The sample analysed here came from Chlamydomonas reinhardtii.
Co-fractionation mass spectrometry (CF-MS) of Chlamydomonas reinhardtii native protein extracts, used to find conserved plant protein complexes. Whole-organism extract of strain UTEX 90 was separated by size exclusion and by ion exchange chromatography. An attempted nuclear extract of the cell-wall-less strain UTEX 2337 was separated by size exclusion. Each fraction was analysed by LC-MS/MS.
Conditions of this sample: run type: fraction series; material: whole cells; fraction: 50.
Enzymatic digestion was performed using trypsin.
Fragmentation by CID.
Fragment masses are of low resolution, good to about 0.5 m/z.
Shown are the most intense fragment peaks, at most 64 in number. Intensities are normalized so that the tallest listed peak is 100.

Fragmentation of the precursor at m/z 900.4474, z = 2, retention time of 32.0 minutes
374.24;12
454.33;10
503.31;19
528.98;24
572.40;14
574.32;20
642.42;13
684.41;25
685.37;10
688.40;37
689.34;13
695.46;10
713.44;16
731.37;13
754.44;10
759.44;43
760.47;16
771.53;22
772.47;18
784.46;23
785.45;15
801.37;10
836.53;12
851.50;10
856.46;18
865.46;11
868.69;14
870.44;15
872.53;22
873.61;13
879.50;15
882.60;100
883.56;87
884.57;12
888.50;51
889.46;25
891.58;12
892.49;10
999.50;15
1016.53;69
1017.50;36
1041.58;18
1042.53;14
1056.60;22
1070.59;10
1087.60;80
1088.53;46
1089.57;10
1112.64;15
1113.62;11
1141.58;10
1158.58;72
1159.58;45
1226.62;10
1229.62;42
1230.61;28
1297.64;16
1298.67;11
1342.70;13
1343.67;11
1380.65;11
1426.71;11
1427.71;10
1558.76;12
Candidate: LQSELAAAQEANAEQAR (secure)
Modifications: none; Molecular formula: C73H122N24O29; Calculated monoisotopic mass: 1798.8810 Da; Matched intensity: 64%; Backbone bonds with an ion: 12 of 16; Neutral mass: 1798.880 Da
Fragment ions:
| m/z | ion |
|---|---|
| 374.24 | y3 |
| 503.31 | y4 |
| 574.32 | y5 |
| 688.40 | y6 |
| 759.44 | y7 |
| 888.50 | y8 |
| 1016.53 | y9 |
| 1087.60 | y10 |
| 1158.58 | y11 |
| 1229.62 | y12 |
| 1342.70 | y13 |
| 1558.76 | y15 |
| 642.42 | b6 |
| 713.44 | b7 |
| 784.46 | b8 |
| 1041.58 | b10 |
| 1112.64 | b11 |
| 1226.62 | b12 |
| 1297.64 | b13 |
| 1426.71 | b14 |
| 870.44 | y8-18 |
| 999.50 | y9-17 |
| 1141.58 | y11-17 |
| 695.46 | b7-18 |
| 891.58 | parent-18^2+ |
| 689.34 | y6 13C |
| 760.47 | y7 13C |
| 785.45 | b8 13C |
| 889.46 | y8 13C |
| 1017.50 | y9 13C |
| 1042.53 | b10 13C |
| 1088.53 | y10 13C |
| 1113.62 | b11 13C |
| 1159.58 | y11 13C |
| 1230.61 | y12 13C |
| 1298.67 | b13 13C |
| 1343.67 | y13 13C |
| 1427.71 | b14 13C |